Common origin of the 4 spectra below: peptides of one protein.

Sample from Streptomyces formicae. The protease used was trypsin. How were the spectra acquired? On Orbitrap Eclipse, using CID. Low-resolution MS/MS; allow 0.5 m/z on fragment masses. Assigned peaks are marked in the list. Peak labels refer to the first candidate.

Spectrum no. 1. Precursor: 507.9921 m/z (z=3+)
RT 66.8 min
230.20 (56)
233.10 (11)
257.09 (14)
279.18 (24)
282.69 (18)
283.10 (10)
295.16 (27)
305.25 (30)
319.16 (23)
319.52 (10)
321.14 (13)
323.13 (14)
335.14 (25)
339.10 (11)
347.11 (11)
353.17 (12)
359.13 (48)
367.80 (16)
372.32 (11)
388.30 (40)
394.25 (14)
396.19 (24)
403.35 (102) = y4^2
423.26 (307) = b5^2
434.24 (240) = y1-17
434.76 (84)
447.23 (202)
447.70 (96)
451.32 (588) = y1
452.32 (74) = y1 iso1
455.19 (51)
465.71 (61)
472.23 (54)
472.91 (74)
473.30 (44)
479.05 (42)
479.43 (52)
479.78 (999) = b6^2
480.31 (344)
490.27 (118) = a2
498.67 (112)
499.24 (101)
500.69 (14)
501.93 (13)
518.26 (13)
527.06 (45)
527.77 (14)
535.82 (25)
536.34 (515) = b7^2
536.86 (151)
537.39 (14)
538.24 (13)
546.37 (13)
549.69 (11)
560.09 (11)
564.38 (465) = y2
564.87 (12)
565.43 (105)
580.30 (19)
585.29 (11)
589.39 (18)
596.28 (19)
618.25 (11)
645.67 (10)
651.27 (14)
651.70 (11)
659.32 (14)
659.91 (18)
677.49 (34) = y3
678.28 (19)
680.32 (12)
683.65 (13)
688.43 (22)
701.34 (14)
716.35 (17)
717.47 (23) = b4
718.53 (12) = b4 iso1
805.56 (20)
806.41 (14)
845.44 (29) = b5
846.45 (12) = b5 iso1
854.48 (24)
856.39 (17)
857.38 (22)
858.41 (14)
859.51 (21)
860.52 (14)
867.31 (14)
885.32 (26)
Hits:
1. [TMTpro]-NVAQQLIK[TMTpro]	very high

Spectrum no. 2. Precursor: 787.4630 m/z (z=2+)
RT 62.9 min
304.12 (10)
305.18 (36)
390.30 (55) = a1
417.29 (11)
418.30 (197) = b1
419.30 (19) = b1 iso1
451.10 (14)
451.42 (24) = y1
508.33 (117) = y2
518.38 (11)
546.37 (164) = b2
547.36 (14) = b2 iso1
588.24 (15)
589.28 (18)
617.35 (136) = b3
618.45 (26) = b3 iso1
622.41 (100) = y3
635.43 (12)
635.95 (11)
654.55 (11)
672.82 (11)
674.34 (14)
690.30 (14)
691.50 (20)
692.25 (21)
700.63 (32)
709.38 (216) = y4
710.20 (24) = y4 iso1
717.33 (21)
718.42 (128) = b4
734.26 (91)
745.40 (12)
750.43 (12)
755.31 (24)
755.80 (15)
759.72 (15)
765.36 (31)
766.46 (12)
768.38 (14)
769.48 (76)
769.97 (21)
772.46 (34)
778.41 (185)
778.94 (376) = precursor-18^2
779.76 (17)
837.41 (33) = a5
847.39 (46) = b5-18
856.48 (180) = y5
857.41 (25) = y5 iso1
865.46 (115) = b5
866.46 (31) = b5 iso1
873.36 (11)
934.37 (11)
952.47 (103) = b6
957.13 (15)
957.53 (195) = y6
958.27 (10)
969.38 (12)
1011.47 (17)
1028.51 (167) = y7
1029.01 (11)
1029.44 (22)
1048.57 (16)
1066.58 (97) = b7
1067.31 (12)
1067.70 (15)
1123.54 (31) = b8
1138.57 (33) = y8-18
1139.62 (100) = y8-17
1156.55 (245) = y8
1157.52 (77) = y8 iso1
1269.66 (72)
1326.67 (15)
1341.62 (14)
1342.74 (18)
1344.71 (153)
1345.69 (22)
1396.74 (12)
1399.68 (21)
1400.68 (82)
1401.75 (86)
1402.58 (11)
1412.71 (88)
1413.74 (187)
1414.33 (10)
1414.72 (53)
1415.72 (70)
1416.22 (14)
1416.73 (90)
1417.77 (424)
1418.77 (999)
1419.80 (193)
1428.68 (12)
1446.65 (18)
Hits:
1. [TMTpro]-LQATFSNGK[TMTpro]	very high

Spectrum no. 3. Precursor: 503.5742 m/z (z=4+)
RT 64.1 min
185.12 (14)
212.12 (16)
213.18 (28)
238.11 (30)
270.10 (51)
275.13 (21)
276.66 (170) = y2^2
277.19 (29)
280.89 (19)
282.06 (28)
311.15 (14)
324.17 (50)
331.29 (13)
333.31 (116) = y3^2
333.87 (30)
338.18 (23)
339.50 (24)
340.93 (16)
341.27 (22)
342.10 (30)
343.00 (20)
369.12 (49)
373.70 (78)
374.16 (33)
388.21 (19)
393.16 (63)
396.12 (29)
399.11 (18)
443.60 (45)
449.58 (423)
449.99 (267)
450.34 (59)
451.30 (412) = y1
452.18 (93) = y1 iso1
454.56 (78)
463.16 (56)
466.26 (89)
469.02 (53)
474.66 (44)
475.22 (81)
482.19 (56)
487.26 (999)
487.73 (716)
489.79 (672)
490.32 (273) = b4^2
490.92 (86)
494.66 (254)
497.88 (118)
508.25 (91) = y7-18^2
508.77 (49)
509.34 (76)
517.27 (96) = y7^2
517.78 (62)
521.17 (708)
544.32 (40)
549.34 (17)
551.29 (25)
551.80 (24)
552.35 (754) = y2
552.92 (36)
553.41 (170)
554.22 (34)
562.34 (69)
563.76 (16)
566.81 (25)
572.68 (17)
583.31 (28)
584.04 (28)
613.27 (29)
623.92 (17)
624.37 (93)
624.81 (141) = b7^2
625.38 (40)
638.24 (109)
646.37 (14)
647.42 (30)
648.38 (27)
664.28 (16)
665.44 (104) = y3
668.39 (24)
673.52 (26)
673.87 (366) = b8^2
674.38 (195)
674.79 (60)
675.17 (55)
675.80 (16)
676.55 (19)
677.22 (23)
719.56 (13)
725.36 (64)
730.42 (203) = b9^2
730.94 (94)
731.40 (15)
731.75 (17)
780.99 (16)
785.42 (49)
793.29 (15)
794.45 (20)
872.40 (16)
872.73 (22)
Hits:
1. [TMTpro]-AGLK[TMTpro]PGDVITK[TMTpro]	very high

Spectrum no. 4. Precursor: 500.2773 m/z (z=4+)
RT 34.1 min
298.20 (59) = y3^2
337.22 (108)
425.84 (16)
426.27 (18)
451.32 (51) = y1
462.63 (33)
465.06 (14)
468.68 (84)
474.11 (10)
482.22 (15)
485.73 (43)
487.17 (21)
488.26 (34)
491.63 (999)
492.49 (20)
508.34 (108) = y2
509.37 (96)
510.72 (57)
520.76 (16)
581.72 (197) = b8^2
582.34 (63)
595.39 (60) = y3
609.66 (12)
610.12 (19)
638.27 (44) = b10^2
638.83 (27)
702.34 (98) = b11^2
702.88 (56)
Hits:
1. [TMTpro]-NRPVTSSDGGQSGK[TMTpro]	very high

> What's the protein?
Putative protease (KY5_3968c, A0A291QBV5).

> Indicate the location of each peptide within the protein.
LQATFSNGK (242-250), NRPVTSSDGGQSGK (316-329), NVAQQLIK (396-403), AGLKPGDVITK (448-458).

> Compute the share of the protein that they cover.
Out of 507 residues, 42; that is 8%.